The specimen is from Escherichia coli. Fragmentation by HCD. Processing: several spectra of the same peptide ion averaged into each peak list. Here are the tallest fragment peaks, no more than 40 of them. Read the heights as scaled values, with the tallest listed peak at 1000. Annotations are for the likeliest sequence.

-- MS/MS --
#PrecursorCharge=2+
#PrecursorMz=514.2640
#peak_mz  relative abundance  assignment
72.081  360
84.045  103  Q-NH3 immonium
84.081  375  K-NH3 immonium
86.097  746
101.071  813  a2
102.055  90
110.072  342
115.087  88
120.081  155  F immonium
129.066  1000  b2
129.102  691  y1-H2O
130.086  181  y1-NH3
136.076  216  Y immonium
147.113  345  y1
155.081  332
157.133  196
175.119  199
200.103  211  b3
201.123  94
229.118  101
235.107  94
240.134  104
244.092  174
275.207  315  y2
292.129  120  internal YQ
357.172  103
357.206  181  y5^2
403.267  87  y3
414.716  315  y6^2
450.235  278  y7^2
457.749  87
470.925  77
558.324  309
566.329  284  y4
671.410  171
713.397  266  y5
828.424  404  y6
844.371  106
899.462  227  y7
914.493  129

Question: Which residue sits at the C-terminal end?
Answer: Lysine, written K.

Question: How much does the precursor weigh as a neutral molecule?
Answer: Neutral mass = 2 × (m/z − 1.00728) = 1026.513 Da.

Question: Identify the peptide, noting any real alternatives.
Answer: GAAN[Deamidated]FYQKK, 0.99

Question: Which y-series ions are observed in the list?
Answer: y1, y2, y3, y4, y5, y6 and y7.

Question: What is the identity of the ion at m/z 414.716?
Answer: The m/z 414.716 peak is y6^2, meaning the last 6 residues (NFYQKK), charge 2+.

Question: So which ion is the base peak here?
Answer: The signal at m/z 129.066 is annotated b2: the first 2 residues (GA), charge 1+.